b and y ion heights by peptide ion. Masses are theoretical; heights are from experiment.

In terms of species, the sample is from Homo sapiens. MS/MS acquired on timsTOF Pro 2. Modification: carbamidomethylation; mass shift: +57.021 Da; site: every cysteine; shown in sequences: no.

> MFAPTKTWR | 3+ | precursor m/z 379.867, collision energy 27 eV
346.198   0.38 y5(2+)
361.198   1.00 y2
394.724   0.56 y6(2+)
462.246   0.67 y3
590.341   0.60 y4
691.389   0.47 y5
788.441   0.28 y6

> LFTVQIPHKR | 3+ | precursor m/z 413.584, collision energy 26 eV
269.166   0.61 y4(2+)
303.214   0.35 y2
489.796   0.12 y8(2+)
537.326   1.00 y4
650.410   0.60 y5
778.468   0.46 y6
877.537   0.50 y7

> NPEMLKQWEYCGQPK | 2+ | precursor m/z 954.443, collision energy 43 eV
212.103   1.00 b2
244.166   0.52 y2
341.146   0.36 b3
429.246   0.52 y4
472.186   0.59 b4
585.270   1.00 b5
589.276   0.69 y5
713.365   0.45 b6
752.340   0.97 y6
841.424   0.74 b7
881.382   0.60 y7
1067.462   0.97 y8
1195.520   0.40 y9
1319.609   0.17 b10
1323.615   0.36 y10
1436.699   0.19 y11

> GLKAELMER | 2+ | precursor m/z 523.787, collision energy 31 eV
171.113   0.41 b2
370.245   0.15 b4
435.202   0.19 y3
548.286   0.24 y4
677.329   0.42 y5
748.366   1.00 y6
876.461   0.09 y7

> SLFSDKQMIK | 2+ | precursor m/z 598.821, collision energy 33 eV
647.391   0.62 y5
678.346   0.55 b6
762.418   0.32 y6
806.404   0.14 b7
849.450   0.38 y7
937.445   0.14 b8
996.518   1.00 y8

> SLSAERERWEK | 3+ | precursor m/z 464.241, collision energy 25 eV
452.243   0.33 y6(2+)
488.235   0.20 b5
552.283   0.10 y8(2+)
595.799   1.00 y9(2+)
644.336   0.12 b6
652.341   0.33 y10(2+)
747.378   0.04 y5

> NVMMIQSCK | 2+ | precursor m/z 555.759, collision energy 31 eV
307.143   0.37 y2
345.159   0.07 b3
394.175   1.00 y3
522.234   0.48 y4
635.318   0.49 y5
766.359   0.71 y6
897.399   0.69 y7
996.468   0.08 y8